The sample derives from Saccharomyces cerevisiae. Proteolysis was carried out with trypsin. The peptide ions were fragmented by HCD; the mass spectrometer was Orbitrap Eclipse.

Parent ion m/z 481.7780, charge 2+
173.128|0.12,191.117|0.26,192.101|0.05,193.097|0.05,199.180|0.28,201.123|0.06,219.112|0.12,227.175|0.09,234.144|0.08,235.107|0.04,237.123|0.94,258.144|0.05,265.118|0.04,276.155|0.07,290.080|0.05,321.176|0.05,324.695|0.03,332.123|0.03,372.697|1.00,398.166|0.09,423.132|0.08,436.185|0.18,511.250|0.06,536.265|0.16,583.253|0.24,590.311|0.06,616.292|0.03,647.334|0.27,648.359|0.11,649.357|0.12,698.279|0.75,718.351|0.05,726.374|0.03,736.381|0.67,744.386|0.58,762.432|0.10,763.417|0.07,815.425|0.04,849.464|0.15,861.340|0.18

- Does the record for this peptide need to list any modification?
  Modifications to report: none.

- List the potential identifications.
  1. ILSISQSSK 0.99

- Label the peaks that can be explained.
  y2 = 234.144, y3 = 321.176, y5 = 536.265, y7 = 736.381, y8 = 849.464, b2 = 227.175, a2 = 199.180
Another precursor seems to contribute: FAPGNELSK, 2+, precursor 481.75. Ions: b2 = 219.112, y5 = 590.311, y6 = 647.334, y7 = 744.386, y8 = 815.425